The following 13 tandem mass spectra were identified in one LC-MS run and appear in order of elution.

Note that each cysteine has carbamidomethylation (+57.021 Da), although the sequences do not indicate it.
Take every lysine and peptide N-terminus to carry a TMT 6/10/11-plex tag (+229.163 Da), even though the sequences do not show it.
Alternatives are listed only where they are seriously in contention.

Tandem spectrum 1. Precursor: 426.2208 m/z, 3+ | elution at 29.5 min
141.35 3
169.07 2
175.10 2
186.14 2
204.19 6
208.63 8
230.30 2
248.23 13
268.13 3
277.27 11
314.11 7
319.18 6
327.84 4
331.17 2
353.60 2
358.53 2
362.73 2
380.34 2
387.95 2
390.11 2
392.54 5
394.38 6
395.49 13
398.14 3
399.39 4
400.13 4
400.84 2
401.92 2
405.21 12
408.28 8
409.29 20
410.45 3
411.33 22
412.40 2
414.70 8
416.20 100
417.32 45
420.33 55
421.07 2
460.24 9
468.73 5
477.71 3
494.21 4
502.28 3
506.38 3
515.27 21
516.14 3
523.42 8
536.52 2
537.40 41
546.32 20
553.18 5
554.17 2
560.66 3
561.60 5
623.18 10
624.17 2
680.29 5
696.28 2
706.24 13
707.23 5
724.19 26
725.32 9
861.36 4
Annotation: 319.18 is y3, 416.20 is y4, 208.63 is y4²⁺, 553.18 is y5, 277.27 is y5²⁺, 327.84 is y6²⁺, 409.29 is y7²⁺, 331.17 is b1, 460.24 is b2, 623.18 is b3, 861.36 is b5, 523.42 is b7²⁺, 398.14 is y4-H2O, 706.24 is b4-H2O, 420.33 is prec-H2O³⁺, 554.17 is y5 iso1, 624.17 is b3 iso1, 707.23 is b4-H2O iso1
Match: TEYTHPSGR
Probability correct: 0.99
Precursor mass error: -0.4 ppm
Neutral mass: 1275.641 Da

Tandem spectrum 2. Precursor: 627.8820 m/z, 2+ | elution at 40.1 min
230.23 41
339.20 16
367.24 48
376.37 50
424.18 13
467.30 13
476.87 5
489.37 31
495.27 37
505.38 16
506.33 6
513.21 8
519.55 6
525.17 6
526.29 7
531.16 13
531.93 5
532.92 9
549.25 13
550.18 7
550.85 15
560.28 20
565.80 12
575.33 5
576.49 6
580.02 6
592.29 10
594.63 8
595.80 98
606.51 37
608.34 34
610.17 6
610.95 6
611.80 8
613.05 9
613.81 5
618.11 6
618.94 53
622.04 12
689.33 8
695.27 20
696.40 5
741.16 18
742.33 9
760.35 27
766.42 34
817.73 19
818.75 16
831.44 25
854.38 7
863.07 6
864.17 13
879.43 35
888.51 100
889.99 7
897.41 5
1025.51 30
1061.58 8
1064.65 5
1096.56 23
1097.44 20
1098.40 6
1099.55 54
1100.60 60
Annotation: 376.37 is y1, 489.37 is y2, 560.28 is y3, 760.35 is y5, 831.44 is y6, 888.51 is y7, 367.24 is b1, 424.18 is b2, 495.27 is b3, 695.27 is b5, 766.42 is b6, 879.43 is b7, 339.20 is a1, 467.30 is a3, 618.94 is prec-H2O²⁺, 696.40 is b5 iso1
Match: HGAEAAIK
Probability correct: 0.98
Precursor mass error: -0.3 ppm
Neutral mass: 1253.749 Da

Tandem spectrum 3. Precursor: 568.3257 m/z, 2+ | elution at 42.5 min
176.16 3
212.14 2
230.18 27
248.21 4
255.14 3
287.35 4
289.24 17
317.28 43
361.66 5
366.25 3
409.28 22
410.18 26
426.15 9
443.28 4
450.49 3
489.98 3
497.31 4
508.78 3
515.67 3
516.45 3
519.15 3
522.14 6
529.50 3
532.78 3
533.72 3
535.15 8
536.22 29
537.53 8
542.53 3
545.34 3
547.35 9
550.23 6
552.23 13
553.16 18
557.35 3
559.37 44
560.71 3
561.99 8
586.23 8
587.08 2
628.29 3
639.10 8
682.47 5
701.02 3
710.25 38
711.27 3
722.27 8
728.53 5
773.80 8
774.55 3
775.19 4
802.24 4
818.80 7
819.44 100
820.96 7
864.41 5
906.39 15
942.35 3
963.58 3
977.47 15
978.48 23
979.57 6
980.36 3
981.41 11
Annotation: 426.15 is y4, 497.31 is y5, 722.27 is y7, 819.44 is y8, 410.18 is y8²⁺, 317.28 is b1, 710.25 is b5, 864.41 is b7, 255.14 is y2-NH3, 802.24 is y8-NH3, 289.24 is a1, 559.37 is prec-H2O²⁺, 711.27 is b5 iso1
Match: SPPQAPGPR
Probability correct: 0.98
Precursor mass error: +1.8 ppm
Neutral mass: 1134.637 Da

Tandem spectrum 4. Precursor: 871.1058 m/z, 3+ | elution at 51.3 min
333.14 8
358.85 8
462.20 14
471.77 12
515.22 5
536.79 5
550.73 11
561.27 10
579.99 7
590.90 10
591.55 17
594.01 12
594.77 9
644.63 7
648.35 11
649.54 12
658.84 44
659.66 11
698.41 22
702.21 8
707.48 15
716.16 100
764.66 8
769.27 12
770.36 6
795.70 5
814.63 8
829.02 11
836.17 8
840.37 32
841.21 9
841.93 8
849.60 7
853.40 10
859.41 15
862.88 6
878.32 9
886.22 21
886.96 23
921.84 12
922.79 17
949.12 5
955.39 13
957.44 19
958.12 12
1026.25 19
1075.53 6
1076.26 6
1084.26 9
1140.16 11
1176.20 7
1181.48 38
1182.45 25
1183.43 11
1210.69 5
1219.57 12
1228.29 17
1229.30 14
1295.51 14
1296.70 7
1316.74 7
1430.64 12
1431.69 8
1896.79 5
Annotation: 333.14 is y3, 462.20 is y4, 561.27 is y5, 769.27 is y7, 840.37 is y8, 955.39 is y9, 1181.48 is y11, 591.55 is y11²⁺, 1295.51 is y12, 648.35 is y12²⁺, 358.85 is b2²⁺, 471.77 is b4²⁺, 515.22 is b5²⁺, 550.73 is b6²⁺, 1316.74 is b8, 658.84 is b8²⁺, 1430.64 is b9, 716.16 is b9²⁺, 764.66 is b10²⁺, 829.02 is b11²⁺, 886.22 is b12²⁺, 921.84 is b13²⁺, 957.44 is b14²⁺, 1026.25 is b15²⁺, 1075.53 is b16²⁺, 1140.16 is b17²⁺, 1219.57 is b19²⁺, 1896.79 is b14-NH3, 698.41 is b2-H2O or y6, 770.36 is y7 iso1, 841.21 is y8 iso1, 1182.45 is y11 iso1, 1296.70 is y12 iso1, 1431.69 is b9 iso1
Match: KEPESASENPEDAAHVEASR
Probability correct: 0.99
Precursor mass error: +1.1 ppm
Neutral mass: 2610.296 Da

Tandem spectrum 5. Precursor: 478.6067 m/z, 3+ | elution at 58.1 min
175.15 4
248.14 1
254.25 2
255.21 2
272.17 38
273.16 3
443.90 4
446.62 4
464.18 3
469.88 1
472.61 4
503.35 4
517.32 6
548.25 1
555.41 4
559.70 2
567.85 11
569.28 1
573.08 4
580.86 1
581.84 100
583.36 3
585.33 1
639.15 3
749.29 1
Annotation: 175.15 is y1, 272.17 is y2, 749.29 is y6, 443.90 is b6²⁺, 517.32 is b7²⁺, 581.84 is b8²⁺, 255.21 is y2-NH3, 472.61 is prec-H2O³⁺
Match: RVTVSNFEPR
Probability correct: 0.99
Precursor mass error: -0.5 ppm
Neutral mass: 1432.798 Da

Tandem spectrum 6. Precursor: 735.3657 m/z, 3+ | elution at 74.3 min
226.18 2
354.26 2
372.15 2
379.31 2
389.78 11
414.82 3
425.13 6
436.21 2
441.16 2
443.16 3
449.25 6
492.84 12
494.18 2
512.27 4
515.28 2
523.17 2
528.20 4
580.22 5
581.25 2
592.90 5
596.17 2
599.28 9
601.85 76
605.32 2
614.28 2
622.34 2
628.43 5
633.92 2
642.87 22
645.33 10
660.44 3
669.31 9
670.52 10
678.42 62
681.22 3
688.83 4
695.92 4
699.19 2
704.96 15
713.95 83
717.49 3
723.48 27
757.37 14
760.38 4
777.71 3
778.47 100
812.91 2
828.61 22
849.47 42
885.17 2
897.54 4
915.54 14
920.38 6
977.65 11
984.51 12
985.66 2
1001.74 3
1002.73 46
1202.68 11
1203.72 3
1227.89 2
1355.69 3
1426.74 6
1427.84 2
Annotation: 436.21 is y3, 523.17 is y4, 580.22 is y5, 681.22 is y6, 778.47 is y7, 389.78 is y7²⁺, 849.47 is y8, 920.38 is y9, 977.65 is y10, 1202.68 is y12, 601.85 is y12²⁺, 645.33 is y13²⁺, 688.83 is y14²⁺, 515.28 is b3, 628.43 is b4, 757.37 is b5, 828.61 is b6, 915.54 is b7, 1002.73 is b8, 642.87 is b11²⁺, 1355.69 is b12, 678.42 is b12²⁺, 1426.74 is b13, 713.95 is b13²⁺, 885.17 is b17²⁺, 760.38 is y7-H2O, 592.90 is y12-H2O²⁺, 897.54 is b7-H2O, 984.51 is b8-H2O, 633.92 is b11-H2O²⁺, 669.31 is b12-H2O²⁺, 704.96 is b13-H2O²⁺, 581.25 is y5 iso1, 985.66 is b8-H2O iso1, 1203.72 is y12 iso1, 1427.84 is b13 iso1
Match: AVDLEASSPQGAAPTGSCTR
Probability correct: 0.99
Precursor mass error: +0.5 ppm
Neutral mass: 2203.075 Da

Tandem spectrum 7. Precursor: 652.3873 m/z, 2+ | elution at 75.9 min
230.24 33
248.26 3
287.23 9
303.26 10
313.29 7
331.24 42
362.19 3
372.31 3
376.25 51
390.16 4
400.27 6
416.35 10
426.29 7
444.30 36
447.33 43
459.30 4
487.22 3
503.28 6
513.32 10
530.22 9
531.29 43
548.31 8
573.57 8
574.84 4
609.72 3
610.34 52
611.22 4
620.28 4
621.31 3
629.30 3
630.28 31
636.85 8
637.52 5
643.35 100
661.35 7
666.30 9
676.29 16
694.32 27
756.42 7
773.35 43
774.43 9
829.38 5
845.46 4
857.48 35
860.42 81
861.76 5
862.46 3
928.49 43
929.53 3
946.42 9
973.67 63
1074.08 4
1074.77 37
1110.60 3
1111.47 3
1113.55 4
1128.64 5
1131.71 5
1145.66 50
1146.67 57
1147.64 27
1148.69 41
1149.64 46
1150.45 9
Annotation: 376.25 is y1, 447.33 is y2, 610.34 is y3, 773.35 is y4, 860.42 is y5, 973.67 is y6, 487.22 is y6²⁺, 331.24 is b1, 444.30 is b2, 531.29 is b3, 694.32 is b4, 857.48 is b5, 928.49 is b6, 756.42 is y4-NH3, 426.29 is b2-H2O, 513.32 is b3-H2O, 676.29 is b4-H2O, 303.26 is a1, 416.35 is a2, 503.28 is a3, 666.30 is a4, 643.35 is prec-H2O²⁺, 611.22 is y3 iso1, 774.43 is y4 iso1, 929.53 is b6 iso1
Match: TLSYYAK
Probability correct: 0.99
Precursor mass error: +0.9 ppm
Neutral mass: 1302.760 Da

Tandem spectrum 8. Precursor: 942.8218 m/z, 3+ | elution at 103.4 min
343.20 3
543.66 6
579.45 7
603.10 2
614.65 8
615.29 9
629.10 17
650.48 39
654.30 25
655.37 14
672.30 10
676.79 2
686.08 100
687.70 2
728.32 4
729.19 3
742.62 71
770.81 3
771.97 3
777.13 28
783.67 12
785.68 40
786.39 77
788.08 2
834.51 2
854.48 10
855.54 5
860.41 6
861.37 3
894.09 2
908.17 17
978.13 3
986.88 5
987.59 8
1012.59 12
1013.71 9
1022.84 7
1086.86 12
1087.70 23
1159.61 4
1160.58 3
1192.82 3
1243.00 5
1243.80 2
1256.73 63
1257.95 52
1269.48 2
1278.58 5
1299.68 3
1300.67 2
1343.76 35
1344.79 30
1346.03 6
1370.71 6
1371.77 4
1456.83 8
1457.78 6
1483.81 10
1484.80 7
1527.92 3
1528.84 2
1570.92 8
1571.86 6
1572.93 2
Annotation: 343.20 is y3, 654.30 is y6, 783.67 is y7, 854.48 is y8, 1012.59 is y10, 1159.61 is y11, 1256.73 is y12, 629.10 is y12²⁺, 1343.76 is y13, 672.30 is y13²⁺, 1456.83 is y14, 1527.92 is y15, 860.41 is b5, 579.45 is b8²⁺, 615.29 is b9²⁺, 1299.68 is b10, 650.48 is b10²⁺, 1370.71 is b11, 686.08 is b11²⁺, 1483.81 is b12, 742.62 is b12²⁺, 1570.92 is b13, 786.39 is b13²⁺, 834.51 is b14²⁺, 908.17 is b15²⁺, 1022.84 is b18²⁺, 1086.86 is b19²⁺, 777.13 is b13-H2O²⁺, 978.13 is b17-H2O²⁺, 655.37 is y6 iso1, 855.54 is y8 iso1, 861.37 is b5 iso1, 1013.71 is y10 iso1, 1160.58 is y11 iso1, 1300.67 is b10 iso1, 1344.79 is y13 iso1, 1371.77 is b11 iso1, 1457.78 is y14 iso1, 1484.80 is b12 iso1, 1528.84 is y15 iso1, 1571.86 is b13 iso1
Match: SREEEPEAAAAISPFASAEPLTAPR
Probability correct: 0.99
Precursor mass error: +1.3 ppm
Neutral mass: 2825.444 Da

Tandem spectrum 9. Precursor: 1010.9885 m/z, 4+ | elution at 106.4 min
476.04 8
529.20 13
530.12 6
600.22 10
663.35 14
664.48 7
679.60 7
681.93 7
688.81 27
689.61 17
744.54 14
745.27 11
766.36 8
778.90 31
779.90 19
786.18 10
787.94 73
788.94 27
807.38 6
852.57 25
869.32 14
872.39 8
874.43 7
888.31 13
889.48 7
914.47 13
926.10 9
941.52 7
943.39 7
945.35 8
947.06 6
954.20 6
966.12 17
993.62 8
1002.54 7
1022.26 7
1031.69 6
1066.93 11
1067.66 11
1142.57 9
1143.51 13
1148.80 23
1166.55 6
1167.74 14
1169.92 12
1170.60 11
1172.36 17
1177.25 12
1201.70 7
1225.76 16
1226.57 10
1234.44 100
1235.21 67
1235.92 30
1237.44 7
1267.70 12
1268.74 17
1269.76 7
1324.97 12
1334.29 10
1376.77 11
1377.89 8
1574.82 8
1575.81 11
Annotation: 529.20 is y4, 600.22 is y5, 786.18 is y6, 914.47 is y7, 1142.57 is y9, 1376.77 is y11, 688.81 is y11²⁺, 1169.92 is y21²⁺, 766.36 is b5, 476.04 is b7²⁺, 1267.70 is b10, 852.57 is b14²⁺, 888.31 is b15²⁺, 945.35 is b16²⁺, 1066.93 is b19²⁺, 1167.74 is b21-H2O²⁺, 993.62 is a8, 778.90 is b21-H2O³⁺ or b13-H2O²⁺, 787.94 is b13²⁺ or y13²⁺, 1234.44 is y22²⁺ or b22²⁺, 530.12 is y4 iso1, 1377.89 is y11 iso1
Match: VGEHNLAAMDGLHEANTAAYGDPTPHEVQWAPWAR
Probability correct: 0.99
Precursor mass error: +0.5 ppm
Neutral mass: 4039.925 Da

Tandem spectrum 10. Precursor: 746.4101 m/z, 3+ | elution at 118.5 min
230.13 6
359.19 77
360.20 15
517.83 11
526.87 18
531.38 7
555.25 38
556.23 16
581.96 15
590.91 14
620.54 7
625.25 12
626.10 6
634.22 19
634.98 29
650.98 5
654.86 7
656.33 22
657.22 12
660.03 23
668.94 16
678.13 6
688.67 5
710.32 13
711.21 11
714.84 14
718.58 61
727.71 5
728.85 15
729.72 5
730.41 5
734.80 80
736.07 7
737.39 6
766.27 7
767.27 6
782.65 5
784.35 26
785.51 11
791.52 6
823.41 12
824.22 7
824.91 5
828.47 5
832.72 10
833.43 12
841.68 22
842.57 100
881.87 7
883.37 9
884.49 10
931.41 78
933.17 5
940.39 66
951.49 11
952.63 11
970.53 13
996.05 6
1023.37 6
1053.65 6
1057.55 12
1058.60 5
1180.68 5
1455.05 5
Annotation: 359.19 is y3, 555.25 is y5, 656.33 is y6, 784.35 is y7, 883.37 is y8, 970.53 is y9, 1057.55 is y10, 931.41 is y17²⁺, 710.32 is b4, 823.41 is b5, 951.49 is b6, 526.87 is b7²⁺, 1180.68 is b8, 590.91 is b8²⁺, 634.22 is b9²⁺, 791.52 is b12²⁺, 940.39 is b15²⁺, 625.25 is b9-H2O²⁺, 668.94 is b10-H2O²⁺, 718.58 is b11-H2O²⁺, 833.43 is b13-H2O²⁺ or b13-NH3²⁺, 360.20 is y3 iso1, 556.23 is y5 iso1, 657.22 is y6 iso1, 785.51 is y7 iso1, 824.22 is b5 iso1, 1058.60 is y10 iso1
Match: FLGYLQTQSSVQTPVPSR
Probability correct: 0.99
Precursor mass error: +1.3 ppm
Neutral mass: 2236.208 Da

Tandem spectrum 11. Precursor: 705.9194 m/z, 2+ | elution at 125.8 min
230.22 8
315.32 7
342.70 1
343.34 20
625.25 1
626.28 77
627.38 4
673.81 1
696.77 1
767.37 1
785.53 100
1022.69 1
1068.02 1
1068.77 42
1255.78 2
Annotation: 785.53 is y6, 1068.77 is y9, 343.34 is b1, 626.28 is b4, 1022.69 is b7, 315.32 is a1, 627.38 is b4 iso1
Match: IPADPWLTLR
Probability correct: 0.90
Precursor mass error: +0.6 ppm
Neutral mass: 1409.824 Da

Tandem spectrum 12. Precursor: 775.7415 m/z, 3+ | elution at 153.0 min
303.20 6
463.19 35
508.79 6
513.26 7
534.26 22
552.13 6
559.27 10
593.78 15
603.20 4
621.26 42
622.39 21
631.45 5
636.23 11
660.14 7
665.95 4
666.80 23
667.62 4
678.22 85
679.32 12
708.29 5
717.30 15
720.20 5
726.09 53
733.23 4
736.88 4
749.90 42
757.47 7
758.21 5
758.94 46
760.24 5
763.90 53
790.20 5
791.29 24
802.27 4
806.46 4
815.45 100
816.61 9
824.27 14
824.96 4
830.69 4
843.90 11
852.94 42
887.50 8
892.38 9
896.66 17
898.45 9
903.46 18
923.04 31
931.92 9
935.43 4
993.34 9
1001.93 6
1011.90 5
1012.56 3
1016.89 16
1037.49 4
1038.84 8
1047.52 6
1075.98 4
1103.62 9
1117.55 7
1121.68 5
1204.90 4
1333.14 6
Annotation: 303.20 is y3, 463.19 is y4, 534.26 is y5, 621.26 is y6, 678.22 is y7, 791.29 is y8, 892.38 is y9, 993.34 is y10, 903.46 is b7, 1117.55 is b9, 559.27 is b9²⁺, 631.45 is b11²⁺, 666.80 is b12²⁺, 717.30 is b13²⁺, 852.94 is b16²⁺, 896.66 is b17²⁺, 931.92 is b18²⁺, 1075.98 is b21²⁺, 603.20 is y6-H2O, 758.94 is b14-H2O²⁺, 815.45 is b15-H2O²⁺, 843.90 is b16-H2O²⁺, 887.50 is b17-H2O²⁺, 923.04 is b18-H2O²⁺, 622.39 is y6 iso1, 679.32 is y7 iso1
Match: FGDIAGLLTSGATTLGSACAGR
Probability correct: 0.99
Precursor mass error: +1.3 ppm
Neutral mass: 2324.203 Da

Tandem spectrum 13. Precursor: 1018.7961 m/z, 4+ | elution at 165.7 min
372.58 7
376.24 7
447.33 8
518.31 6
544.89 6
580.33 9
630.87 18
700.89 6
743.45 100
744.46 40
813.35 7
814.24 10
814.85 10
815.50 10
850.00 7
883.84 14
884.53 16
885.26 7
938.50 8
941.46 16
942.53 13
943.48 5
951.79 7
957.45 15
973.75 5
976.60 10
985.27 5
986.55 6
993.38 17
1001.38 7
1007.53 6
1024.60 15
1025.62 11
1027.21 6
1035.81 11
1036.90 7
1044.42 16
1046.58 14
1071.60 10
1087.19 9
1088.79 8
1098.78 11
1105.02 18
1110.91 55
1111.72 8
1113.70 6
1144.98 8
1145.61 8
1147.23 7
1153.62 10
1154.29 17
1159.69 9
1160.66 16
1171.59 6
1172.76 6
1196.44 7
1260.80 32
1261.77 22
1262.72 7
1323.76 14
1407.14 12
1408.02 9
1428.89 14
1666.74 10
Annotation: 376.24 is y1, 447.33 is y2, 518.31 is y3, 743.45 is y6, 372.58 is y6²⁺, 957.45 is y17²⁺, 993.38 is y18²⁺, 1087.19 is y20²⁺, 1407.14 is y27²⁺, 813.35 is b5, 941.46 is b6, 1088.79 is b7, 1159.69 is b8, 580.33 is b8²⁺, 1260.80 is b9, 630.87 is b9²⁺, 1428.89 is b11, 1153.62 is b20²⁺, 1035.81 is b18-H2O²⁺, 814.24 is b13²⁺ or y7, 744.46 is y6 iso1, 1261.77 is b9 iso1
Match: EDLLLQFATPAPTATTSTAM(ox)PSVEDLIAQAPGAAAK
Probability correct: 0.90
Precursor mass error: +1.5 ppm
Neutral mass: 4071.155 Da

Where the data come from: Species sampled: Paratrimastix pyriformis. Conditions of this sample: material: cells; tmt channels: differential centrifugation subcellular fractions (LOPIT). Protease: trypsin. Instrument = Orbitrap Fusion; fragmentation = CID. Fragment masses are of low resolution, good to about 0.5 m/z.